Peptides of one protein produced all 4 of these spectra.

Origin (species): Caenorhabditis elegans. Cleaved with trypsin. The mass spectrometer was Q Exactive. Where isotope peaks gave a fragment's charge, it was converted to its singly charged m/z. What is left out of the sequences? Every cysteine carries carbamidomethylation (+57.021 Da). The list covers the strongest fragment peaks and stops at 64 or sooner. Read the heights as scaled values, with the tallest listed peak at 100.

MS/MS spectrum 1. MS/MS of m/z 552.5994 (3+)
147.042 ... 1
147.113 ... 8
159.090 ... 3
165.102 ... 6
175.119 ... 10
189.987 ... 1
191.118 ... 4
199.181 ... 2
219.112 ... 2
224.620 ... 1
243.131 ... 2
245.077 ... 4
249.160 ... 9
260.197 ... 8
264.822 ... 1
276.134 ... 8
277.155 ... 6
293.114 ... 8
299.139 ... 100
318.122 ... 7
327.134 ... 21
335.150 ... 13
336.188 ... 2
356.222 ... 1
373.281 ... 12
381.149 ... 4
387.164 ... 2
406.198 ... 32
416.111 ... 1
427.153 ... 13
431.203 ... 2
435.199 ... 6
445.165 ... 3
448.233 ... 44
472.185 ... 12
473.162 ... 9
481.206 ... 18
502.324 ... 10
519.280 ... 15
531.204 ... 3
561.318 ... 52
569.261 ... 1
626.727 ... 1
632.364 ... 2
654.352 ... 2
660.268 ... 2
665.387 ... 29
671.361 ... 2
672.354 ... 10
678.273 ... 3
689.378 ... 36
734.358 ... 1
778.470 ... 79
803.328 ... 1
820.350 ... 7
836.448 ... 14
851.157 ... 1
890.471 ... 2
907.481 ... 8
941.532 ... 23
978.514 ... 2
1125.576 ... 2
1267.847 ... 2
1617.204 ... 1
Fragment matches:
y1 +R: 175.119
y2 +C: 335.150
y3 +I: 448.233
y3++: 224.620
y4 +I: 561.318
y5 +Q: 689.378
y6 +F: 836.448
y7 +A: 907.481
y8 +A: 978.514
b5: 531.204
b6 +F: 678.273
b8 +AA: 820.350
y2-NH3: 318.122
y3-NH3: 431.203
y5-NH3: 672.354
b6-H2O: 660.268
b8-NH3: 803.328
Match: ASDEQFAAFQIICR
Probability correct: 99%
Other possibilities: -

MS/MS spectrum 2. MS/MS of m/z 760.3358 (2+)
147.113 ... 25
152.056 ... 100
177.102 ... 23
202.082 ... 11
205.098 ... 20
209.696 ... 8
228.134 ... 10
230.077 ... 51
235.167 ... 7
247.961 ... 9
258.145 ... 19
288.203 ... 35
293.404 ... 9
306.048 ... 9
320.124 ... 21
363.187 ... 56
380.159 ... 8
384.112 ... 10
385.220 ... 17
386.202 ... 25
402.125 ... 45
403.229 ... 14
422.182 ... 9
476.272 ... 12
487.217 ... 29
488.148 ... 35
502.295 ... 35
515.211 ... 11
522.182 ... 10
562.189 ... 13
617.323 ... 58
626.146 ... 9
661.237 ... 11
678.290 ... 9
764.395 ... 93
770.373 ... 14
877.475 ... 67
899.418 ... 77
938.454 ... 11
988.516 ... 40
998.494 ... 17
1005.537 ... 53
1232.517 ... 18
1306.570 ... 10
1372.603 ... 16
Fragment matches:
y1 +K: 147.113
y3 +TD: 363.187
y4 +I: 476.272
y6 +YM: 770.373
y7 +E: 899.418
y8 +V: 998.494
y12: 1372.603
b2 +FG: 205.098
b3 +D: 320.124
b5 +SD: 522.182
y12-NH3++: 678.290
a2: 177.102
Match: FGDSDVEYMITDK
Probability correct: 99%
Other possibilities: -

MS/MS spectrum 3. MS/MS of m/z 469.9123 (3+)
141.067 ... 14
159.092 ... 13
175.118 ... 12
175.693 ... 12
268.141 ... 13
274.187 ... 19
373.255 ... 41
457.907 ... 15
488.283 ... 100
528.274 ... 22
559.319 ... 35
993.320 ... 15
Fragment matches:
y1 +R: 175.118
y2 +V: 274.187
y3 +V: 373.255
y4 +D: 488.283
y5 +A: 559.319
b4: 528.274
b2-H2O: 268.141
Match: ERIEYGTADVVR
Probability correct: 99%
Other possibilities: -

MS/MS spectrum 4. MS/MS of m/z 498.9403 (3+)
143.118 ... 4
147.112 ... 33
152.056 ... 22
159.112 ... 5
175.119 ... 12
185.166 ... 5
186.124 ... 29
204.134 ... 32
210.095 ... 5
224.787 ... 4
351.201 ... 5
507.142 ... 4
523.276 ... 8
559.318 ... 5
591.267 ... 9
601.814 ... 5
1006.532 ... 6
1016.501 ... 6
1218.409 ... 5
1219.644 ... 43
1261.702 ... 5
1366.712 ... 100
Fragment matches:
y1 +K: 147.112
y2 +G: 204.134
y3 +F: 351.201
y9: 1006.532
y11 +NV: 1219.644
y12 +F: 1366.712
b9++: 523.276
y2-H2O: 186.124
y11-NH3++: 601.814
Match: KFNVGDRVEVFGK
Probability correct: 99%
Other possibilities: -

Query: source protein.
Nucleic acid-binding, OB-fold protein (CELE_D1007.8, Q9TXQ8).

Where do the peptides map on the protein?
ERIEYGTADVVR (25-36), FGDSDVEYMITDK (48-60), KFNVGDRVEVFGK (82-94), ASDEQFAAFQIICR (113-126).

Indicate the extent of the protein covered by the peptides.
The peptides include 52 of the 259 residues of the protein (20%).